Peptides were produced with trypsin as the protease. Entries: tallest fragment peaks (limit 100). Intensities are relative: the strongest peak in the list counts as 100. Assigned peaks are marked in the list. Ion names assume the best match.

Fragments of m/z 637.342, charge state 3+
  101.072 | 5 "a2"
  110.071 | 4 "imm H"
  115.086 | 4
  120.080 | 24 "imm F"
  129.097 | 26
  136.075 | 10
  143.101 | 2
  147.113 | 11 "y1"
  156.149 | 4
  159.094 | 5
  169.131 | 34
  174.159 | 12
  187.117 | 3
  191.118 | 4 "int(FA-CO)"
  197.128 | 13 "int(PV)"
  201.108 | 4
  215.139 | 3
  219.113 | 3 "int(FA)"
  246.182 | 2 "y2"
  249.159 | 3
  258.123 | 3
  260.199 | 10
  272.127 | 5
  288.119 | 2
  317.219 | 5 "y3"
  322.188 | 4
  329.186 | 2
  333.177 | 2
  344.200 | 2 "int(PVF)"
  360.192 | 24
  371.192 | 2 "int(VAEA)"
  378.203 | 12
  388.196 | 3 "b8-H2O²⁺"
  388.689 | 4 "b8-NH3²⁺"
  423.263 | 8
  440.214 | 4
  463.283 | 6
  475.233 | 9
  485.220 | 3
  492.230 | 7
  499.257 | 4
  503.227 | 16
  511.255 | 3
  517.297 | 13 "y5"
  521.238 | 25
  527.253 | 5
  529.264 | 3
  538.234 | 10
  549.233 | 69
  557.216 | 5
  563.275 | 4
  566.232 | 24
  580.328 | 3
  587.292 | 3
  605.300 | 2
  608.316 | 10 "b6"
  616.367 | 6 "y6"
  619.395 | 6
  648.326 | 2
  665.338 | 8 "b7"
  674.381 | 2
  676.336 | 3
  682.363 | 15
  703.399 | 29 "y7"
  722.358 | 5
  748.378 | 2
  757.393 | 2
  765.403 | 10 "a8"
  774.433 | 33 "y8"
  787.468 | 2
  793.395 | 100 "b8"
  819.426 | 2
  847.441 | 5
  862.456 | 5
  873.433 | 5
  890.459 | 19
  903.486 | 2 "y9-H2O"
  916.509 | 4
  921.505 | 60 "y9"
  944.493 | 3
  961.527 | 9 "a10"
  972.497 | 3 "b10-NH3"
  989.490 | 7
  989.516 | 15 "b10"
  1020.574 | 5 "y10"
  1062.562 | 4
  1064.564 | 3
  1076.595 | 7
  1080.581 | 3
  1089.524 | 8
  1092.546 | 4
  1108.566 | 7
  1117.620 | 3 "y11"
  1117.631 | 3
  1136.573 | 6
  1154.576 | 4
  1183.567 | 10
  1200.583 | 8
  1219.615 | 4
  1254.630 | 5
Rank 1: AGQTHLGQPVFASVAEAVK
Conf.: 99%
Calculated monoisotopic mass: 1909.0058 Da
Explained intensity: 41%
Backbone bonds with an ion: 12 of 18
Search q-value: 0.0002
Measured neutral mass: 1909.004 Da